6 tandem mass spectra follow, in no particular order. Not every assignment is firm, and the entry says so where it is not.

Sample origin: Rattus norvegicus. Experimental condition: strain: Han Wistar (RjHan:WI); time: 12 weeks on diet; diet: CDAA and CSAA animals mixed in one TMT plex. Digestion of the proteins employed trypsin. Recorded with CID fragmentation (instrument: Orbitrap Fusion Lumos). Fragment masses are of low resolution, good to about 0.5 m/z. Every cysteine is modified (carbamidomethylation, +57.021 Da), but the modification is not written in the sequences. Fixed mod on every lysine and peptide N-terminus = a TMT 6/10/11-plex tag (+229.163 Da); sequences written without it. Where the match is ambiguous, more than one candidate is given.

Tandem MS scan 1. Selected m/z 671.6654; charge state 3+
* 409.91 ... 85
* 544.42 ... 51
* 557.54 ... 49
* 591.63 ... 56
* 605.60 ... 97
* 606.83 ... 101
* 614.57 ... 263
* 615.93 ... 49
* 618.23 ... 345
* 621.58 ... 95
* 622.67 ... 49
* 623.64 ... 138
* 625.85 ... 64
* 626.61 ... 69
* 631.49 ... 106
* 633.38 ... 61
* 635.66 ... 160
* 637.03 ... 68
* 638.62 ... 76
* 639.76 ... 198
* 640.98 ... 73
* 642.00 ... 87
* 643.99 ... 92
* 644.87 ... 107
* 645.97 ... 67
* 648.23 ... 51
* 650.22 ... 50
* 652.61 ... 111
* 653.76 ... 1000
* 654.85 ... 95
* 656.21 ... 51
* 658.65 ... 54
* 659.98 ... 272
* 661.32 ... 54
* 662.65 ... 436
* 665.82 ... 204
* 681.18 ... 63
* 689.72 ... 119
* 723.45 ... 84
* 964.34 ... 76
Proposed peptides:
1) QHLDNENDHHQLQR 60%
2) GRGGGGGYNRSSGGYEPR 5%
More than one sequence is compatible with the scan.
Fragment annotation for the leading candidate:
* 409.91 ... 85 [y6^2+]
* 544.42 ... 51 [y4]
* 557.54 ... 49 [none]
* 591.63 ... 56 [none]
* 605.60 ... 97 [none]
* 606.83 ... 101 [none]
* 614.57 ... 263 [none]
* 615.93 ... 49 [none]
* 618.23 ... 345 [none]
* 621.58 ... 95 [none]
* 622.67 ... 49 [none]
* 623.64 ... 138 [none]
* 625.85 ... 64 [none]
* 626.61 ... 69 [none]
* 631.49 ... 106 [none]
* 633.38 ... 61 [none]
* 635.66 ... 160 [none]
* 637.03 ... 68 [none]
* 638.62 ... 76 [none]
* 639.76 ... 198 [none]
* 640.98 ... 73 [none]
* 642.00 ... 87 [none]
* 643.99 ... 92 [none]
* 644.87 ... 107 [none]
* 645.97 ... 67 [none]
* 648.23 ... 51 [none]
* 650.22 ... 50 [none]
* 652.61 ... 111 [none]
* 653.76 ... 1000 [none]
* 654.85 ... 95 [none]
* 656.21 ... 51 [none]
* 658.65 ... 54 [none]
* 659.98 ... 272 [none]
* 661.32 ... 54 [none]
* 662.65 ... 436 [none]
* 665.82 ... 204 [prec-H2O^3+]
* 681.18 ... 63 [none]
* 689.72 ... 119 [none]
* 723.45 ... 84 [b4]
* 964.34 ... 76 [none]

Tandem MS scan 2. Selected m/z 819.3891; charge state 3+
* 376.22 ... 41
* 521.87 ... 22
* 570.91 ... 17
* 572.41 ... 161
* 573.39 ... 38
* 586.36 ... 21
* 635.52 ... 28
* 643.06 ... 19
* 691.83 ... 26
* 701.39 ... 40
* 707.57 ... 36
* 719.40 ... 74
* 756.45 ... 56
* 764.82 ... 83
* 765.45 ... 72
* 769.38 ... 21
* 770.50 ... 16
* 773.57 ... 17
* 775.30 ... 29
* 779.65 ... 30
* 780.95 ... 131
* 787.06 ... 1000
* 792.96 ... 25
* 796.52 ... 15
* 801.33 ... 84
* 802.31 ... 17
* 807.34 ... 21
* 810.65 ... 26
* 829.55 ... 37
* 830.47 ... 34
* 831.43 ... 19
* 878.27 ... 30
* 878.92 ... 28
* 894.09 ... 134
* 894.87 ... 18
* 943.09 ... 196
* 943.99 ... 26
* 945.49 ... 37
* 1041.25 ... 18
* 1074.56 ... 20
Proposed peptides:
1) AERGGSS(+79.97)GEELEDEEPVK 50%
2) AERGGS(+79.97)SGEELEDEEPVK 35%
Localization is not certain.
Fragment annotation for the leading candidate:
* 376.22 ... 41 [y1]
* 521.87 ... 22 [b9-H3PO4^2+]
* 570.91 ... 17 [none]
* 572.41 ... 161 [y3]
* 573.39 ... 38 [y3 isotope]
* 586.36 ... 21 [none]
* 635.52 ... 28 [none]
* 643.06 ... 19 [none]
* 691.83 ... 26 [b11^2+]
* 701.39 ... 40 [y4]
* 707.57 ... 36 [b12-H3PO4^2+]
* 719.40 ... 74 [none]
* 756.45 ... 56 [b12^2+]
* 764.82 ... 83 [b13-H3PO4^2+]
* 765.45 ... 72 [none]
* 769.38 ... 21 [b6-H2O]
* 770.50 ... 16 [none]
* 773.57 ... 17 [none]
* 775.30 ... 29 [none]
* 779.65 ... 30 [none]
* 780.95 ... 131 [none]
* 787.06 ... 1000 [prec-H3PO4^3+]
* 792.96 ... 25 [none]
* 796.52 ... 15 [none]
* 801.33 ... 84 [none]
* 802.31 ... 17 [none]
* 807.34 ... 21 [none]
* 810.65 ... 26 [none]
* 829.55 ... 37 [b14-H3PO4^2+]
* 830.47 ... 34 [none]
* 831.43 ... 19 [none]
* 878.27 ... 30 [b14^2+]
* 878.92 ... 28 [none]
* 894.09 ... 134 [b15-H3PO4^2+]
* 894.87 ... 18 [none]
* 943.09 ... 196 [b15^2+]
* 943.99 ... 26 [none]
* 945.49 ... 37 [y6]
* 1041.25 ... 18 [none]
* 1074.56 ... 20 [y7]

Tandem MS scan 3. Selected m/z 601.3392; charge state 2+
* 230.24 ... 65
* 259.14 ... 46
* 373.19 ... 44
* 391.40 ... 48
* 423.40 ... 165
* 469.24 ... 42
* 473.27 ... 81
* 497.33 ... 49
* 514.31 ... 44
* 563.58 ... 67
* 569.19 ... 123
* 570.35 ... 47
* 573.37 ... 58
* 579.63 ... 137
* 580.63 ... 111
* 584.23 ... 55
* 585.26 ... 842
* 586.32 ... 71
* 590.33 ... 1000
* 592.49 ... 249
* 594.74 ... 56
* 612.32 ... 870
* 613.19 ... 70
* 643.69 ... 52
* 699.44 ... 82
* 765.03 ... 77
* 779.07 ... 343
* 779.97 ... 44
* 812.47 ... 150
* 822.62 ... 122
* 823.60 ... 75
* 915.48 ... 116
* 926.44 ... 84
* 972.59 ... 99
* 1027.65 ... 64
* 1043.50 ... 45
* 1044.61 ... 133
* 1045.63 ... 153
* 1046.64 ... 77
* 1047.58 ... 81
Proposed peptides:
1) GPLDSLNTR 99%
Chemical formula: C48[13C]4H89N14[15N]O17
Monoisotopic mass: 1200.6665 Da
Protein: Pyruvate carboxylase, mitochondrial (Pc, P52873)
Fragment annotation:
* 230.24 ... 65 [none]
* 259.14 ... 46 [none]
* 373.19 ... 44 [y3-NH3]
* 391.40 ... 48 [none]
* 423.40 ... 165 [none]
* 469.24 ... 42 [a3]
* 473.27 ... 81 [none]
* 497.33 ... 49 [b3]
* 514.31 ... 44 [none]
* 563.58 ... 67 [none]
* 569.19 ... 123 [none]
* 570.35 ... 47 [none]
* 573.37 ... 58 [y5-NH3]
* 579.63 ... 137 [none]
* 580.63 ... 111 [none]
* 584.23 ... 55 [none]
* 585.26 ... 842 [none]
* 586.32 ... 71 [none]
* 590.33 ... 1000 [y5]
* 592.49 ... 249 [prec-H2O^2+]
* 594.74 ... 56 [none]
* 612.32 ... 870 [b4]
* 613.19 ... 70 [b4 isotope]
* 643.69 ... 52 [none]
* 699.44 ... 82 [b5]
* 765.03 ... 77 [none]
* 779.07 ... 343 [none]
* 779.97 ... 44 [none]
* 812.47 ... 150 [b6]
* 822.62 ... 122 [none]
* 823.60 ... 75 [none]
* 915.48 ... 116 [y8]
* 926.44 ... 84 [b7]
* 972.59 ... 99 [none]
* 1027.65 ... 64 [b8]
* 1043.50 ... 45 [none]
* 1044.61 ... 133 [none]
* 1045.63 ... 153 [none]
* 1046.64 ... 77 [none]
* 1047.58 ... 81 [none]

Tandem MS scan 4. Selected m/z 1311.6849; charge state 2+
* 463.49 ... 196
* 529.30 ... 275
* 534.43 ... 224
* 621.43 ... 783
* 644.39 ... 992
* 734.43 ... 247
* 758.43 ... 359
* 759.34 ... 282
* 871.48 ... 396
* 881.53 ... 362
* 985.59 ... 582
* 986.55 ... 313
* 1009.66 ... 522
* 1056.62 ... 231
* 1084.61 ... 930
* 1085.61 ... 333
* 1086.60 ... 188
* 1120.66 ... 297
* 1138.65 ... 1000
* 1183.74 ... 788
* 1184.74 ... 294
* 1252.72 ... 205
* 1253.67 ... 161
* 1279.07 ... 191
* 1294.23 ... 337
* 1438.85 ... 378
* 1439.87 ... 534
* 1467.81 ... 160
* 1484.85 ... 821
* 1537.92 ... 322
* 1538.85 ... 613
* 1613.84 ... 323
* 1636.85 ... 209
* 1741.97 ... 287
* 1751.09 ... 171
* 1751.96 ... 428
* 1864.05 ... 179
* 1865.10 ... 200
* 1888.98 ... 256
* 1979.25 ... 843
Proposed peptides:
1) LGEDNINVVEGN(+0.98)EQFISASK 90%
2) LGEDNIN(+0.98)VVEGNEQFISASK 5%
Localization is not certain.
Chemical formula: C108[13C]8H186N26[15N]2O40
Monoisotopic mass: 2621.3590 Da
Protein: Serine protease 1 (PRSS1, P00760)
Fragment annotation for the leading candidate:
* 463.49 ... 196 [y2]
* 529.30 ... 275 [b3]
* 534.43 ... 224 [y3]
* 621.43 ... 783 [y4]
* 644.39 ... 992 [b4]
* 734.43 ... 247 [y5]
* 758.43 ... 359 [b5]
* 759.34 ... 282 [none]
* 871.48 ... 396 [b6]
* 881.53 ... 362 [y6]
* 985.59 ... 582 [b7]
* 986.55 ... 313 [b7 isotope]
* 1009.66 ... 522 [y7]
* 1056.62 ... 231 [a8]
* 1084.61 ... 930 [b8]
* 1085.61 ... 333 [b8 isotope]
* 1086.60 ... 188 [none]
* 1120.66 ... 297 [y8-H2O]
* 1138.65 ... 1000 [y8]
* 1183.74 ... 788 [b9]
* 1184.74 ... 294 [b9 isotope]
* 1252.72 ... 205 [none]
* 1253.67 ... 161 [y9]
* 1279.07 ... 191 [none]
* 1294.23 ... 337 [none]
* 1438.85 ... 378 [none]
* 1439.87 ... 534 [y11]
* 1467.81 ... 160 [b12-NH3]
* 1484.85 ... 821 [b12]
* 1537.92 ... 322 [none]
* 1538.85 ... 613 [y12]
* 1613.84 ... 323 [b13]
* 1636.85 ... 209 [none]
* 1741.97 ... 287 [b14]
* 1751.09 ... 171 [none]
* 1751.96 ... 428 [y14]
* 1864.05 ... 179 [none]
* 1865.10 ... 200 [none]
* 1888.98 ... 256 [b15]
* 1979.25 ... 843 [y16]

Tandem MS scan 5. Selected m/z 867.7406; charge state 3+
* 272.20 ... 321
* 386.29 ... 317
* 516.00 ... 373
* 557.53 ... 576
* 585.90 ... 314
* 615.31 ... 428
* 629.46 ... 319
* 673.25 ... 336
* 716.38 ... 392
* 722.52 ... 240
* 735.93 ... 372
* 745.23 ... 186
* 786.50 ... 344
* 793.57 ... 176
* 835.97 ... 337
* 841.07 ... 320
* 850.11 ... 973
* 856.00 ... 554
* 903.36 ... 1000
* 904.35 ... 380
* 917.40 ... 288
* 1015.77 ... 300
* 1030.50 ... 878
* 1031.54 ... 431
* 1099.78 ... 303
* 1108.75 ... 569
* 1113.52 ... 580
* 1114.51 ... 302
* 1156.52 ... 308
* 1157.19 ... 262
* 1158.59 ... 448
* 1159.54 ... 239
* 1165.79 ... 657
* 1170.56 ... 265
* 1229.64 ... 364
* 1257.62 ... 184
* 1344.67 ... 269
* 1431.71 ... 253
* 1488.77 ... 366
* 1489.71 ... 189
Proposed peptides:
1) GTELDDGIQADSGPIN(+0.98)DTDANPR 85%
2) GTELDDGIQADSGPINDTDAN(+0.98)PR 5%
Localization is not certain.
Chemical formula: C103[13C]4H170N29[15N]O45
Monoisotopic mass: 2600.2041 Da
Protein: Caspase-7 (Casp7, A6JI19)
Fragment annotation for the leading candidate:
* 272.20 ... 321 [y2]
* 386.29 ... 317 [y3]
* 516.00 ... 373 [none]
* 557.53 ... 576 [none]
* 585.90 ... 314 [y11^2+]
* 615.31 ... 428 [none]
* 629.46 ... 319 [y12^2+]
* 673.25 ... 336 [y6]
* 716.38 ... 392 [b12^2+]
* 722.52 ... 240 [y14^2+]
* 735.93 ... 372 [b13-H2O^2+]
* 745.23 ... 186 [b13^2+ or b5]
* 786.50 ... 344 [y15^2+]
* 793.57 ... 176 [b14^2+]
* 835.97 ... 337 [none]
* 841.07 ... 320 [b15-H2O^2+]
* 850.11 ... 973 [b15^2+]
* 856.00 ... 554 [none]
* 903.36 ... 1000 [y8]
* 904.35 ... 380 [y8 isotope]
* 917.40 ... 288 [b7]
* 1015.77 ... 300 [b18^2+]
* 1030.50 ... 878 [b8]
* 1031.54 ... 431 [b8 isotope]
* 1099.78 ... 303 [none]
* 1108.75 ... 569 [b20^2+]
* 1113.52 ... 580 [y10]
* 1114.51 ... 302 [y10 isotope]
* 1156.52 ... 308 [b21-H2O^2+]
* 1157.19 ... 262 [none]
* 1158.59 ... 448 [b9]
* 1159.54 ... 239 [b9 isotope]
* 1165.79 ... 657 [b21^2+]
* 1170.56 ... 265 [y11]
* 1229.64 ... 364 [b10]
* 1257.62 ... 184 [y12]
* 1344.67 ... 269 [b11]
* 1431.71 ... 253 [b12]
* 1488.77 ... 366 [b13]
* 1489.71 ... 189 [b13 isotope]

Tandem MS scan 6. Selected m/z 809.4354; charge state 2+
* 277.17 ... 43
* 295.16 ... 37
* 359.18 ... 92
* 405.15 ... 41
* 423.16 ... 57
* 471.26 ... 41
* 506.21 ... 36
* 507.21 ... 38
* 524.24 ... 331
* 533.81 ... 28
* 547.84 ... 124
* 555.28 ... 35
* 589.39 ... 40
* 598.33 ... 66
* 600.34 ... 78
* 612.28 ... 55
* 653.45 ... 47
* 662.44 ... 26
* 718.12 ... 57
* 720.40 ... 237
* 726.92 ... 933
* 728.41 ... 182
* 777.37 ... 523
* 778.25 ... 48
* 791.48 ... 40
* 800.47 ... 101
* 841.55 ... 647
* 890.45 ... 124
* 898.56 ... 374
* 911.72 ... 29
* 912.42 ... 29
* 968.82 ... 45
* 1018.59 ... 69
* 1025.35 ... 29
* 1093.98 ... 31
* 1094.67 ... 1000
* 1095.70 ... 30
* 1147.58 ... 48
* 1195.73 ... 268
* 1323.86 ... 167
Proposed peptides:
1) LQEQLGPVTQEF 99%
Chemical formula: C70[13C]4H117N16[15N]O23
Monoisotopic mass: 1616.8613 Da
Protein: Apolipoprotein A-I (Apoa1, P04639)
Fragment annotation:
* 277.17 ... 43 [y2-H2O]
* 295.16 ... 37 [y2]
* 359.18 ... 92 [none]
* 405.15 ... 41 [y3-H2O]
* 423.16 ... 57 [y3]
* 471.26 ... 41 [b2]
* 506.21 ... 36 [y4-H2O]
* 507.21 ... 38 [y4-NH3]
* 524.24 ... 331 [y4]
* 533.81 ... 28 [none]
* 547.84 ... 124 [none]
* 555.28 ... 35 [none]
* 589.39 ... 40 [none]
* 598.33 ... 66 [none]
* 600.34 ... 78 [b3]
* 612.28 ... 55 [none]
* 653.45 ... 47 [none]
* 662.44 ... 26 [none]
* 718.12 ... 57 [none]
* 720.40 ... 237 [y6]
* 726.92 ... 933 [none]
* 728.41 ... 182 [b4]
* 777.37 ... 523 [y7]
* 778.25 ... 48 [y7 isotope]
* 791.48 ... 40 [none]
* 800.47 ... 101 [prec-H2O^2+]
* 841.55 ... 647 [b5]
* 890.45 ... 124 [y8]
* 898.56 ... 374 [b6]
* 911.72 ... 29 [none]
* 912.42 ... 29 [none]
* 968.82 ... 45 [none]
* 1018.59 ... 69 [y9]
* 1025.35 ... 29 [none]
* 1093.98 ... 31 [none]
* 1094.67 ... 1000 [b8]
* 1095.70 ... 30 [b8 isotope]
* 1147.58 ... 48 [y10]
* 1195.73 ... 268 [b9]
* 1323.86 ... 167 [b10]